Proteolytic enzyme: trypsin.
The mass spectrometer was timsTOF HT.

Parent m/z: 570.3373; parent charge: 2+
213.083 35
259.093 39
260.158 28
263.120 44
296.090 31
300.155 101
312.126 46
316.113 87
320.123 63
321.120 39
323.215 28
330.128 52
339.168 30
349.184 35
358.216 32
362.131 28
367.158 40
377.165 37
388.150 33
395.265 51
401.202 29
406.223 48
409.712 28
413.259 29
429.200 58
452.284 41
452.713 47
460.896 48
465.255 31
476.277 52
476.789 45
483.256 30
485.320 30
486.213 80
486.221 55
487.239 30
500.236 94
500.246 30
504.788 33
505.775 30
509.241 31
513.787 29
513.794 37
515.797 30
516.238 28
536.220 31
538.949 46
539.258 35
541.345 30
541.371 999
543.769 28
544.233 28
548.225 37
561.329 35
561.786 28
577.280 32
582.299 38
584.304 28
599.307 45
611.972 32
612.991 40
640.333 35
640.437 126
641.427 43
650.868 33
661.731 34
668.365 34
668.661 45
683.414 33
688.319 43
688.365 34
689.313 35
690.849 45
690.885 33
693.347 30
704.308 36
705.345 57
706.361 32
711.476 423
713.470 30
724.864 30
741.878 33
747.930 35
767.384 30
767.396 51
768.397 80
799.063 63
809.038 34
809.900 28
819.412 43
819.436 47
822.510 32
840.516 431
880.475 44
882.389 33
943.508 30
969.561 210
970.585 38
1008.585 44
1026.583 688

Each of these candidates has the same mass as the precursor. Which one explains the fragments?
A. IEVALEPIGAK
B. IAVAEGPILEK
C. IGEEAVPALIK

C; IGEEAVPALIK. The matched b and y ions number 2 for A, 2 for B and 13 for C.

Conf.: 0.99
Peak identities: 541.371 y5, 1026.583 y10, 840.516 y8, 711.476 y7, 969.561 y9, 640.437 y6, 300.155 b3, 500.236 b5, 316.113 int(GEE), 429.200 b4, 476.277 y9-H2O++, 330.128 int(EEA), 767.396 b8, 395.265 int(PALI), 599.307 b6, 880.475 b9, 1008.585 y10-H2O, 259.093 int(EE), 513.794 y10++, 561.329 precursor-H2O++, 504.788 y10-H2O++, 822.510 y8-H2O, 401.202 a4